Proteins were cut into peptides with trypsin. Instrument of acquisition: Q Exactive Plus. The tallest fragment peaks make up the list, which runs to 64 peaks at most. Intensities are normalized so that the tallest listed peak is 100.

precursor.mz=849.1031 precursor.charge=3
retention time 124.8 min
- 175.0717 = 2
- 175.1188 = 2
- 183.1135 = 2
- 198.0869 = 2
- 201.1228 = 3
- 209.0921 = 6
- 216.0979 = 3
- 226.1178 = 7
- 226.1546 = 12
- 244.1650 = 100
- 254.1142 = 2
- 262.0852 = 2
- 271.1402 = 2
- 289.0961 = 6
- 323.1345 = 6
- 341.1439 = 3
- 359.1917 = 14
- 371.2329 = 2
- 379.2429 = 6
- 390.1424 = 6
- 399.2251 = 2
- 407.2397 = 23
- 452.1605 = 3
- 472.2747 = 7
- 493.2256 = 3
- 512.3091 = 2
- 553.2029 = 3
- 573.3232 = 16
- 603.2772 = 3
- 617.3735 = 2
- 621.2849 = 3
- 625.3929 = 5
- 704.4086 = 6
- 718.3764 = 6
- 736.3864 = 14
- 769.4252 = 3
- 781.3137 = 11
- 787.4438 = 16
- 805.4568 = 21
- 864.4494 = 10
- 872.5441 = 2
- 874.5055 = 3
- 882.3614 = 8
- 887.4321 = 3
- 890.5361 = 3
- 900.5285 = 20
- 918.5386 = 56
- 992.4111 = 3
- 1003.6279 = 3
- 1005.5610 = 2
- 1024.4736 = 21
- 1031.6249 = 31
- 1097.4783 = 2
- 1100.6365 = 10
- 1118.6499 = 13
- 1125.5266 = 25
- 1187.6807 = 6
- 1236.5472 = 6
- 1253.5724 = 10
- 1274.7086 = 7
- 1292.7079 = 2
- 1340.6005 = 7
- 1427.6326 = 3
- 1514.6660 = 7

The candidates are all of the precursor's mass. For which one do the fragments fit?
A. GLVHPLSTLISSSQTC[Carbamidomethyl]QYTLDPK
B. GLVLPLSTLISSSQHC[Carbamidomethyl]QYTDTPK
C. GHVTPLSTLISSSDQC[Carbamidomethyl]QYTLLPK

A: GLVHPLSTLISSSQTC[Carbamidomethyl]QYTLDPK. Matched fragment ions of the b and y series: 20 for A, 1 for B and 1 for C.

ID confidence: 99%
Annotation: 244.1650 y_2+ | 918.5386 b_9+ | 1031.6249 b_10+ | 1125.5266 y_9+ | 407.2397 b_4+ | 805.4568 b_8+ | 1024.4736 y_8+ | 900.5285 b_9-H2O+ | 787.4438 b_8-H2O+ | 573.3232 y_5+ | 736.3864 y_6+ | 359.1917 y_3+ | 1118.6499 b_11+ | 226.1546 y_2-H2O+ | 864.4494 y_7+ | 1253.5724 y_10+ | 1100.6365 b_11-H2O+ | 472.2747 y_4+ | 1340.6005 y_11+ | 1274.7086 b_13-H2O+ | 1514.6660 y_13+ | 390.1424 int(QTC[Carbamidomethyl]) | 289.0961 int(C[Carbamidomethyl]Q) | 718.3764 y_6-H2O+ | 379.2429 a_4+ | 1187.6807 b_12-H2O+ | 704.4086 b_7+ | 1236.5472 y_10-NH3+ | 625.3929 int(PLSTLI) | 1003.6279 a_10+ | 201.1228 int(LS) | 452.1605 int(C[Carbamidomethyl]QY) | 216.0979 int(SQ) | 553.2029 int(TC[Carbamidomethyl]QY) | 1427.6326 y_12+ | 493.2256 int(YTLD) | 175.0717 int(SS) | 617.3735 b_6+ | 1292.7079 b_13+ | 262.0852 int(TC[Carbamidomethyl]) | 512.3091 int(PLSTL) | 399.2251 int(PLST) | 198.0869 int(SQ-H2O) | 183.1135 int(LS-H2O)